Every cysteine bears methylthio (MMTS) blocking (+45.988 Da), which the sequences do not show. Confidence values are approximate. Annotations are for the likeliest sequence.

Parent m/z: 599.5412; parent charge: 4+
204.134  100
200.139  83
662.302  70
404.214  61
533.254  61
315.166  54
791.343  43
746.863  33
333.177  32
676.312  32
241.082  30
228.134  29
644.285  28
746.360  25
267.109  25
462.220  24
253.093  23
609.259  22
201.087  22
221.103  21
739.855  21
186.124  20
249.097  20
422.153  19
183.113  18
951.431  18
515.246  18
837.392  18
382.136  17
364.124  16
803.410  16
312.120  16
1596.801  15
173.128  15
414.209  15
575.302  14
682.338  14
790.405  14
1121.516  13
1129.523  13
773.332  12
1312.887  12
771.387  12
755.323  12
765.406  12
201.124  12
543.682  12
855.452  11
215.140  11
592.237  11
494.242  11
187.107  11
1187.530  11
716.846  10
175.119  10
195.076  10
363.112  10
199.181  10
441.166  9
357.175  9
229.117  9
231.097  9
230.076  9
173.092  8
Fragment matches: y2 = 204.134; y3 = 333.177; y4 = 404.214; y5 = 533.254; y6 = 662.302; y7 = 791.343; y14^2 = 837.392; b2 = 228.134; b3 = 357.175; b4 = 494.242; b5 = 609.259; b8 = 951.431; b11^2 = 682.338; b12^2 = 746.360; y2-18 = 186.124; y2-17 = 187.107; y3-18 = 315.166; y5-18 = 515.246; y6-18 = 644.285; y7-18 = 773.332; y13-17^2 = 771.387; b5-17 = 592.237; a2 = 200.139; int. EA-28 = 173.092; int. EA = 201.087; int. DI-28 = 201.124; int. DI = 229.117; int. DN = 230.076; int. EH-18 = 249.097; int. HD = 253.093; int. EH = 267.109; int. EHD-18 = 364.124; int. EHD = 382.136; b12^2 13C = 746.863
Peptide call: NLEHDIDNIRE(+14.02)QLEEEAEGK
Assignment confidence: 60%
Next best: NLEHDIDNIR(+14.02)EQLEEEAEGK 20%; NLEHDID(+14.02)NIREQLEEEAEGK 10%
Localization is not certain.
Protein: Myosin heavy chain, muscle-like (LOC103520899, A0A3Q0JGS7)
Position in protein: 295-314
Observed mass: 2394.136 Da

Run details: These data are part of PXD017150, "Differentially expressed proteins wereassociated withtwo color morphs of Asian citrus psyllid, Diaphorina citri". Source organism: Diaphorina citri. The study compares protein profiles of blue and non-blue (gray and yellow) color morphs of the Asian citrus psyllid, which differ in flight capacity and in how efficiently they transmit the Huanglongbing-associated bacterium. It also asks how infection with that bacterium changes the abundance of immunity-related proteins in each morph. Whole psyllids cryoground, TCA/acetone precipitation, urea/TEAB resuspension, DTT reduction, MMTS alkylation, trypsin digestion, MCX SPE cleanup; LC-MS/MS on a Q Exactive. Enzyme used for proteolysis: trypsin. The instrument used was Q Exactive.